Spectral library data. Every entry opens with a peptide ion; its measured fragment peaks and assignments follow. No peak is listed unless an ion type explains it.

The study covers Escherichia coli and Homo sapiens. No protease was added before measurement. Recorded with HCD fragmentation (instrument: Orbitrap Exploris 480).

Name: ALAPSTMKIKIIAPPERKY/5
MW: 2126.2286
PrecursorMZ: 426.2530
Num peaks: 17
136.076 39 imm Y
141.102 16 AP-CO internal
157.098 7 PS-CO internal
157.134 100 a2
169.097 12 AP internal
185.093 9 PS internal
185.128 41 b2
395.217 54 y6++
430.735 12 y7++
563.338 6 y14+++
592.349 19 y15+++
595.318 8 y4
624.698 10 y16+++
692.373 64 y5
789.426 62 y6
860.465 22 y7
973.543 8 y8
Assignment confidence: 99%

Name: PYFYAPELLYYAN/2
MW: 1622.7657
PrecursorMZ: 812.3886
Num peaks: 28
120.081 41 imm F
133.061 26 y1
136.076 100 imm Y
141.102 4 AP-CO internal
169.097 5 AP internal
187.071 15 y2-NH3
199.108 10 PE-CO internal
204.098 20 y2
207.113 11 YA-CO internal
227.102 13 PE internal
233.128 10 a2
235.108 14 YA internal
261.124 14 b2
299.139 13 YY-CO internal
327.132 7 YY internal
340.188 11 PEL internal
367.159 6 y3
408.192 14 b3
453.271 7 PELL internal
614.297 9 a5
642.291 23 b5
779.400 4 PELLYY internal
868.388 21 b7
953.478 8 a8
981.476 30 b8
1066.563 5 a9
1094.558 23 b9
1257.618 6 b10
Assignment confidence: 99%